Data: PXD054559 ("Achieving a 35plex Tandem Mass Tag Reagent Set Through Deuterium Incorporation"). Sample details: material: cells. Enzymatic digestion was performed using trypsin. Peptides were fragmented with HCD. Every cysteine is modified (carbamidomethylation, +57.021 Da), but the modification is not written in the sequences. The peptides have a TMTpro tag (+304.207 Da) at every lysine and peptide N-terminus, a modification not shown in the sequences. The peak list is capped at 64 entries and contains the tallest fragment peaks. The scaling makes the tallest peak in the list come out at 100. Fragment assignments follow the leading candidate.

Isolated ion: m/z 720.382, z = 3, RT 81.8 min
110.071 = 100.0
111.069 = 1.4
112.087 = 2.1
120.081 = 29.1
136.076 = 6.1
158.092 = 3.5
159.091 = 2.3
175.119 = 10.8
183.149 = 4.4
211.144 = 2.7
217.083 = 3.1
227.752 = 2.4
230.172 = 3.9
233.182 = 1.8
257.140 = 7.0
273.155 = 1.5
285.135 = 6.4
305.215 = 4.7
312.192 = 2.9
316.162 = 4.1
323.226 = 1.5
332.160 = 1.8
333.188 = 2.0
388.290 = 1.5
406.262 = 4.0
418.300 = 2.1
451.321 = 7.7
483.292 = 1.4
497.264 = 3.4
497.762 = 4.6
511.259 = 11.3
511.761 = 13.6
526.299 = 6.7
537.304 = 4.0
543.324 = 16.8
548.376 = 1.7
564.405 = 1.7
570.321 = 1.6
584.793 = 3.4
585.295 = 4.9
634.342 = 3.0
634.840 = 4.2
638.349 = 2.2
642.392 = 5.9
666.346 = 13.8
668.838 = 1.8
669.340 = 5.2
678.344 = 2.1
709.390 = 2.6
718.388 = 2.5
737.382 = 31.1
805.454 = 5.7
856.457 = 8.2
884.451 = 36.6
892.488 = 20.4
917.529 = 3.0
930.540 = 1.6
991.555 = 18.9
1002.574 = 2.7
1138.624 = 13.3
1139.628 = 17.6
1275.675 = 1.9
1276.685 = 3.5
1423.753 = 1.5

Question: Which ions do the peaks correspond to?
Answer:
y1 175.119
y3 333.188
y5 543.324
y6 642.392
y7 805.454
y8 892.488
y9 991.555
y10 1138.624
y11 1275.675
y11^2 638.349
y15^3 585.295
b1 406.262
b2 537.304
b3 666.346
b4 737.382
b5 884.451
b6^2 511.259
b7^2 584.793
y1-NH3 158.092
y3-NH3 316.162
y5-NH3 526.299
b9-H2O^2 668.838
a4 709.390
a5 856.457
internal PI-CO 183.149
internal PI 211.144
internal FH-CO 257.140
internal FH 285.135
internal PIT 312.192
Imm-H 110.071
Imm-R-NH3 112.087
Imm-F 120.081
Imm-Y 136.076
cleaved tag 305.215
b6^2 13C 511.761
y10 13C 1139.628

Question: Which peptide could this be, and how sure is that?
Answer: TMEAFHFVSYVPITGR
Estimated probability: 99%